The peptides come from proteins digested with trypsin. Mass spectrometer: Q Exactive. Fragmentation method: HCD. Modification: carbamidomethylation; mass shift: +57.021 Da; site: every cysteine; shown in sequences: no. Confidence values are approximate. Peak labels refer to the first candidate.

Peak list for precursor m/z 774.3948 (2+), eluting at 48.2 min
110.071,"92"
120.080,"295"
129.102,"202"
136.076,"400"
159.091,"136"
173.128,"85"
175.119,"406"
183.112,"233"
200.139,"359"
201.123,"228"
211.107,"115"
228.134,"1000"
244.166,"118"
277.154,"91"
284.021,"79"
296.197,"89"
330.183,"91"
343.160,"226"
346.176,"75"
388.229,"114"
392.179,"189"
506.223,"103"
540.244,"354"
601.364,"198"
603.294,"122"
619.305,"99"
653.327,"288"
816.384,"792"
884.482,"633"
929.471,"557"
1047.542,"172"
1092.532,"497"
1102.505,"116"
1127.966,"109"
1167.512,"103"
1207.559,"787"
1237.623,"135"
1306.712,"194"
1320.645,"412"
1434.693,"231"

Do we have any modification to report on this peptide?
The answer is no.

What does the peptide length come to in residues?
12 amino acid residues.

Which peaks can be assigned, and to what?
- y1, 175.119
- y4, 540.244
- y5, 653.327
- y6, 816.384
- y7, 929.471
- y8, 1092.532
- y9, 1207.559
- y10, 1320.645
- y11, 1434.693
- b2, 228.134
- b5, 619.305
- b2-NH3, 211.107
- a2, 200.139
- int(IS-CO), 173.128
- int(IS-H2O), 183.112
- int(IS), 201.123
- int(YL), 277.154
- int(NID), 343.160
- int(IDY), 392.179
- int(NIDY), 506.223
- Imm-Y, 136.076

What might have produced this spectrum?
#1 INIDYLYISYDR	99%